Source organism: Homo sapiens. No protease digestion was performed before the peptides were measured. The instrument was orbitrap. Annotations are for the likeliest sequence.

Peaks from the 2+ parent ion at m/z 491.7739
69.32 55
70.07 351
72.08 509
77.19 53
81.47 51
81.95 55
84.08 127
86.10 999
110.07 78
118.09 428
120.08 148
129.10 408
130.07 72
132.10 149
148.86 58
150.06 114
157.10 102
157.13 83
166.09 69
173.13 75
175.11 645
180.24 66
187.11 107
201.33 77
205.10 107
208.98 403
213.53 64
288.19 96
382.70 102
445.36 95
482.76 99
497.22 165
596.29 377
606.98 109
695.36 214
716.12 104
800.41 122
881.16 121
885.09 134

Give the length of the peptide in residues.
Number of residues: 9.

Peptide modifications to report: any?
No, there is none to report.

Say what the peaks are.
72.08 (immonium V), 86.10 (immonium L/I), 110.07 (immonium H), 118.09 (y1), 157.10 (y2-H2O), 175.11 (y2), 288.19 (y3), 497.22 (b4), 596.29 (b5), 695.36 (b6)

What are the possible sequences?
1. MLHDVVLGV, confident, 99%

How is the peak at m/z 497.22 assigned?
m/z 497.22 is identified as b4, representing the first 4 residues (MLHD), charge 1+.

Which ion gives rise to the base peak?
What appears at m/z 86.10 is immonium L/I, namely the immonium ion of leucine or isoleucine.

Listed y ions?
y1, y2 and y3.

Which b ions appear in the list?
b4, b5 and b6.